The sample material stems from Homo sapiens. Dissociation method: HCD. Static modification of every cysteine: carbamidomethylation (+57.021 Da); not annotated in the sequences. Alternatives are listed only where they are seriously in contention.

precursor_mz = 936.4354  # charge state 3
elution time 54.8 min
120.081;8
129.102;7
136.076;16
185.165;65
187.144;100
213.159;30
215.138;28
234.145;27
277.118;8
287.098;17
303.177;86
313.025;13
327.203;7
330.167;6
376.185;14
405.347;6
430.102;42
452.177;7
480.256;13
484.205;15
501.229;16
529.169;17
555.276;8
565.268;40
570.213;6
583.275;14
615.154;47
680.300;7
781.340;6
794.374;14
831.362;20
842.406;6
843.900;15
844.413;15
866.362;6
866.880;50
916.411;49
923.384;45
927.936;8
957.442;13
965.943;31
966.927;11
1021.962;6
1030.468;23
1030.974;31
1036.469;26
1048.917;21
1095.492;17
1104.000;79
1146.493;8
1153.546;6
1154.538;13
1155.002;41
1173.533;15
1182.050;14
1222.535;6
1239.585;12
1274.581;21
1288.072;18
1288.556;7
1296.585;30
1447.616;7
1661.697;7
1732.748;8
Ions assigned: 187.144 a2, 303.177 y2, 1104.000 y20++, 866.880 y16++, 916.411 y17++, 923.384 y8, 565.268 y4, 1030.974 y19++ isotope, 965.943 y18++, 1296.585 y24++, 215.138 b2, 1036.469 y9, 1030.468 y19++, 1274.581 y11, 831.362 y15++, 1288.072 y24-NH3++, 1095.492 y20-NH3++, 287.098 DNG internal, 501.229 b5, 484.205 b5-NH3, 1173.533 y10, 376.185 VFE internal, 1182.050 y22++, 583.275 b6-NH3, 957.442 y18-NH3++, 120.081 F immonium, 277.118 FE internal, 1732.748 y16, 1661.697 y15, 680.300 y5, 330.167 b3, 1021.962 y19-NH3++, 866.362 y7, 1153.546 y21++
Sequences that fit:
- TIDNGVFEVVATNGDTHLGGEDFDQR as its M+1 isotope | 90%
Cleavages seen: 18 of 25
Protein: Endoplasmic reticulum chaperone BiP (HSPA5, P11021)
Protein's organism: Homo sapiens